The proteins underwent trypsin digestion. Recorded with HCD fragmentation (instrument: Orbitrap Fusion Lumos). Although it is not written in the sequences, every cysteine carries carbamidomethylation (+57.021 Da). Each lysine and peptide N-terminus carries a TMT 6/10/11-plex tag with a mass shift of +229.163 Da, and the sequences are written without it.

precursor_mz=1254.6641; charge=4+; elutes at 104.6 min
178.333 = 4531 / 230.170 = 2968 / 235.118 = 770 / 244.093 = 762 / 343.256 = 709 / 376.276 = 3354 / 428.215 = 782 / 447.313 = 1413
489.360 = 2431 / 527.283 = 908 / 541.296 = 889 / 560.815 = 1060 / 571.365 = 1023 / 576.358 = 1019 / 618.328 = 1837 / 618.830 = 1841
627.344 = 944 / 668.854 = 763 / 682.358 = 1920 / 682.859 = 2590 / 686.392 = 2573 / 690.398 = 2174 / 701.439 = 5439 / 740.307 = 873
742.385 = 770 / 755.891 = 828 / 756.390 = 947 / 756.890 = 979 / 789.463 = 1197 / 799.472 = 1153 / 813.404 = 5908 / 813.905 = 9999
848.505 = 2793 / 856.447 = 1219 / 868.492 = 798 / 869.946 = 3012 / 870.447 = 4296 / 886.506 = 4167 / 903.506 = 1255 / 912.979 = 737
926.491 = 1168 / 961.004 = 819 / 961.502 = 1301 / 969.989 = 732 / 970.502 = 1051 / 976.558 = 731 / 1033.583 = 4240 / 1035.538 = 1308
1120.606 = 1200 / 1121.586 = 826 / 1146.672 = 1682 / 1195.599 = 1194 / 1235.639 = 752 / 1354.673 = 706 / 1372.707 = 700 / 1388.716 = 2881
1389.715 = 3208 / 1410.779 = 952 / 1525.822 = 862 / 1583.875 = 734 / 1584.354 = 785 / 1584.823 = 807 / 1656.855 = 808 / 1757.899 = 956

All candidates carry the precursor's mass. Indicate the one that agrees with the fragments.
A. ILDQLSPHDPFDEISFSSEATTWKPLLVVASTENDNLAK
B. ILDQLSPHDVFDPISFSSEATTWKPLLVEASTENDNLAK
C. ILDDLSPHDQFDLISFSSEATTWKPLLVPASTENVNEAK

Chosen: C (ILDDLSPHDQFDLISFSSEATTWKPLLVPASTENVNEAK).

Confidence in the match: high
Annotated peaks:
  230.170 intact tag
  235.118 internal-PH
  244.093 internal-DQ
  343.256 b1
  376.276 y1
  447.313 y2
  560.815 b8 2+
  571.365 b3
  576.358 y3
  618.328 b9 2+
  618.830 b9 2+ M+1
  682.358 b10 2+
  682.859 b10 2+ M+1
  686.392 b4
  690.398 y4
  755.891 b11 2+
  756.390 b11 2+ M+1
  756.890 b11 2+ M+2
  789.463 y5
  799.472 b5
  813.404 b12 2+
  813.905 b12 2+ M+1
  868.492 b6-H2O
  869.946 b13 2+
  870.447 b13 2+ M+1
  886.506 b6
  903.506 y6
  926.491 b14 2+
  961.004 b15-H2O 2+
  961.502 b15-NH3 2+
  969.989 b15 2+
  1120.606 b8
  1121.586 b18-H2O 2+
  1235.639 b9
  1388.716 y11
  1389.715 y11 M+1
  1583.875 y13-NH3